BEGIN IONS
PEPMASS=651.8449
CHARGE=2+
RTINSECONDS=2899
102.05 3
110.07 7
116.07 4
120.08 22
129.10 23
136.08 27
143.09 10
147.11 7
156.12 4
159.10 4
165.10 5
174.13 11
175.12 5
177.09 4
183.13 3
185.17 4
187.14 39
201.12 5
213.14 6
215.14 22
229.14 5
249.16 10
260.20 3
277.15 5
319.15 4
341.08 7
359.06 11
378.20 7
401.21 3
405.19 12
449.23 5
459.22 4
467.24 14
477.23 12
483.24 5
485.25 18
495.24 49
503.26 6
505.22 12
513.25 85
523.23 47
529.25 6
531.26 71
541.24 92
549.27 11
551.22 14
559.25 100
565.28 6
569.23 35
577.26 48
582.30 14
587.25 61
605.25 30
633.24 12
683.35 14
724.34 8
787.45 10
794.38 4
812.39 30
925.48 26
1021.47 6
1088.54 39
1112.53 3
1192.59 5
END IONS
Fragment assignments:
immonium F 120.08
immonium Y 136.08
y1 175.12
a2 187.14
b2 215.14
b3 378.20
y3-H2O 467.24
y3 485.25
y4-NH3 565.28
y4 582.30
y5 683.35
y6-H2O 794.38
y6 812.39
y7 925.48
y8 1088.54
Call: TLYLETPYFR [90%]
Mods: none
Formula: C63H91N13O17
Monoisotopic mass: 1301.6656 Da
Error: +7.4 ppm
Share of listed intensity explained: 24%
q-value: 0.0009
Termini: one end was not made by the enzyme
Order not shown by the fragments: T1-L2, Y8-F9

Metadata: Proteins were digested with trypsin.